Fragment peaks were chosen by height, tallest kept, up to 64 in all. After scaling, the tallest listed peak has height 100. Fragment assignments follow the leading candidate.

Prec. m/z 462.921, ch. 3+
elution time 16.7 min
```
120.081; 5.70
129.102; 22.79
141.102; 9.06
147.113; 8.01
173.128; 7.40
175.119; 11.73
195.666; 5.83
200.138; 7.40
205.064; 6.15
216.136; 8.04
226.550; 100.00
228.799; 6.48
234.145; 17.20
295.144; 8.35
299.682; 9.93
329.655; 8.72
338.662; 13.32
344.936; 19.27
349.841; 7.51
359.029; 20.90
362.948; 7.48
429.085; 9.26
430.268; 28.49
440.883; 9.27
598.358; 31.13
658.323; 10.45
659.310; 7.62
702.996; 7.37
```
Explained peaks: y1 +K 147.113 | y2 +S 234.145 | y4 +PV 430.268 | y6 +PA 598.358 | y6 2+ 299.682 | b5 2+ 295.144 | b6 2+ +S 338.662 | y1-H2O 129.102 | y2-H2O 216.136 | b6-H2O 2+ 329.655 | a2 200.138
Matches:
1. NLHSHSIPAPVSK 99%
Molecular formula: C61H99N19O18; Explained intensity: 39%; From protein: Dolichyl-phosphate-mannose--protein mannosyltransferase (FOMPIDRAFT_71065, S8DQ55); Measured neutral mass: 1385.741 Da; Stretches of unproven order: N1-H5, P8-A9, P10-V11

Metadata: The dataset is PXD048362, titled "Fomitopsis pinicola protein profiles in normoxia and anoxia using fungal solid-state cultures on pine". Species of origin: Fomitopsis pinicola. Protease used: trypsin. MS/MS acquired on Orbitrap Exploris 480.